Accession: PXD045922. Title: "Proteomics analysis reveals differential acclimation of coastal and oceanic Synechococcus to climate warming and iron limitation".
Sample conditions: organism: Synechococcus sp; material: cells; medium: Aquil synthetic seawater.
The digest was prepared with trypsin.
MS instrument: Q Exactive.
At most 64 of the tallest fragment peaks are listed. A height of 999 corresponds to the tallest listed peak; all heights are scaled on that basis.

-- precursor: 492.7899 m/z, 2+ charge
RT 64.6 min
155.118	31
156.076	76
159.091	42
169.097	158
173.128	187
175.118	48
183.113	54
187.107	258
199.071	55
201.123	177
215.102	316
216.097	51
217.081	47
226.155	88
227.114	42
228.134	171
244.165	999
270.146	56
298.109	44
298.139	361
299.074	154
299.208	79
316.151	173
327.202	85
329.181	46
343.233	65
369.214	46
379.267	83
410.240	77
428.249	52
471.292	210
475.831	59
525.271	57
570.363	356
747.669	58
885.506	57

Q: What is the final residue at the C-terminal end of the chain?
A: Lysine (K)

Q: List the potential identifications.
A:
1. VDTVVGAVPK (prob. 0.99)

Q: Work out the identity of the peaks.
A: 244.17 (y2) | 343.23 (y3) | 471.29 (y5) | 570.36 (y6) | 885.51 (y9) | 215.10 (b2) | 316.15 (b3) | 226.16 (y2-H2O) | 298.14 (b3-H2O) | 187.11 (a2) | 173.13 (internal TV-CO) | 183.11 (internal TV-H2O) | 199.07 (internal DT-H2O) | 201.12 (internal TV) | 217.08 (internal DT) | 228.13 (internal VGA) | 327.20 (internal VVGA)

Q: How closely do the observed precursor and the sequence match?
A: theoretical_mz=492.7898; error=+0.1 ppm.

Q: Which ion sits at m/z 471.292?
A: At m/z 471.292 the ion is y5, which denotes the last 5 residues (GAVPK), charge 1+.

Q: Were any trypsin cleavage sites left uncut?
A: There are none.

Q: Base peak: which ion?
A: m/z 244.165 is identified as y2, representing the last 2 residues (PK), charge 1+.